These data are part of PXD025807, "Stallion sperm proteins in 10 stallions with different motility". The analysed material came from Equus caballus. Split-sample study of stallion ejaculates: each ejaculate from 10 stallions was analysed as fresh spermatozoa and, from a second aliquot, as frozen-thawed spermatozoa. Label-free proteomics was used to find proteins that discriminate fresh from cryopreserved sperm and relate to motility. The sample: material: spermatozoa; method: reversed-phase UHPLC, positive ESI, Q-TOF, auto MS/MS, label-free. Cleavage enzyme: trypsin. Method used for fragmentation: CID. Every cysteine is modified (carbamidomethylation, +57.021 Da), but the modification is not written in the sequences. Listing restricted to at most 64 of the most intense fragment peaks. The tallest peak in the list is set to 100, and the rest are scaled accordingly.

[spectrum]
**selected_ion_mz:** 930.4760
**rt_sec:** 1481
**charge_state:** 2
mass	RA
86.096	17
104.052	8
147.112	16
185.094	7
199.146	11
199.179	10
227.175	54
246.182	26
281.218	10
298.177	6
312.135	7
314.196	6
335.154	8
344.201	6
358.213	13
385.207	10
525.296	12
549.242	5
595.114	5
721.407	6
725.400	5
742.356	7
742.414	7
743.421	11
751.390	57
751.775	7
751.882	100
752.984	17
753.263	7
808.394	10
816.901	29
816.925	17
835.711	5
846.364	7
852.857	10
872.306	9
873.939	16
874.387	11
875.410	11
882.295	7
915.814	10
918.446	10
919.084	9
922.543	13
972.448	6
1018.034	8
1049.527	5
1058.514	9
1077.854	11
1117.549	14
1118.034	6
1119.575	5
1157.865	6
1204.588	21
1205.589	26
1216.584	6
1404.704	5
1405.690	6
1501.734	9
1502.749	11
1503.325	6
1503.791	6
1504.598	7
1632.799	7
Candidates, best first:
#1 ILMPSLSPTMEEGNIVK selected as M+1: 0.60
#2 none of these: 0.40
Neutral mass: 1858.937 Da (M+1 peak)
Peaks accounted for:
mz,ion
147.112,y_1
246.182,y_2
1117.549,y_10
1204.588,y_11
1404.704,y_13
1501.734,y_14
751.390,y_14^2
1632.799,y_15
816.901,y_15^2
227.175,b_2
358.213,b_3
742.414,b_7
808.394,y_15-NH3^2
199.179,a_2
298.177,int. PSL
385.207,int. PSLS
86.096,imm L/I
104.052,imm M
743.421,b_7 isotope
1205.589,y_11 isotope
1502.749,y_14 isotope